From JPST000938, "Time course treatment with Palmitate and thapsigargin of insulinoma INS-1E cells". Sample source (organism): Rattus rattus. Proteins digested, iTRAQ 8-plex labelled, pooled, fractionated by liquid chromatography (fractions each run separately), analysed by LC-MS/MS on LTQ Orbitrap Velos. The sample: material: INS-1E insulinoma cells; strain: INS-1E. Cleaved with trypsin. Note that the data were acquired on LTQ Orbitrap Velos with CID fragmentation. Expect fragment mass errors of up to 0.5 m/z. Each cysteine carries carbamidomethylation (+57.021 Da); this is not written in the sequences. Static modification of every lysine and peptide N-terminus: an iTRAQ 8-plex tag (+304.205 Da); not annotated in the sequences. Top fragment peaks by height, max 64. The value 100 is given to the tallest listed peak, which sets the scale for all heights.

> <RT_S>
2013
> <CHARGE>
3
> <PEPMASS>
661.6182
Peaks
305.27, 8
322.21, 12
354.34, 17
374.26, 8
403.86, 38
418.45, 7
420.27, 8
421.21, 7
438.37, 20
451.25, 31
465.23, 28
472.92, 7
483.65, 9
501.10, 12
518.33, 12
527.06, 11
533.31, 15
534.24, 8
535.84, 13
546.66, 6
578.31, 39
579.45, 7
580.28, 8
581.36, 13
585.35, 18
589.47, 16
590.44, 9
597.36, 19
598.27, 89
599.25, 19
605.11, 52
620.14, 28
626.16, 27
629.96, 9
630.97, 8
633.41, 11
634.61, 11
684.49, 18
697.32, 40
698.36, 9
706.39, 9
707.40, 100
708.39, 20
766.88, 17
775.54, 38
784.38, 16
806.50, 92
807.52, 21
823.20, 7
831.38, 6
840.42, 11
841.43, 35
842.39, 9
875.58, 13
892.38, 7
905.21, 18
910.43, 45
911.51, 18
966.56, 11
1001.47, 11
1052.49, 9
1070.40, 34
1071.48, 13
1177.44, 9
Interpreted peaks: 322.21 = y2 +M[Oxidation]R, 451.25 = y3 +E, 1177.44 = y9, 589.47 = y9(2+), 465.23 = b1 +C, 578.31 = b2 +I, 707.40 = b3 +E, 806.50 = b4 +V, 403.86 = b4(2+), 966.56 = b5 +C, 766.88 = b10(2+), 831.38 = b11(2+) +E, 905.21 = b12(2+) +M[Oxidation], 420.27 = y7-18(2+), 580.28 = y9-18(2+), 629.96 = y10-18(2+), 579.45 = b2 iso1, 708.39 = b3 iso1, 807.52 = b4 iso1
Candidates, best first: {"CIEVCCGSVM[Dioxidation]EM[Oxidation]R": "highly likely, 85%", "another sequence or form": "less likely, 15%"}
PTMs: dioxidation on M10 and oxidation on M12; Elemental formula: C69[13C]7H131N22[15N]O28S5; Intensity explained: 38%; Cleavages seen: 8 of 12; Observed mass: 1981.833 Da; Residues the ladder does not order: C6-M10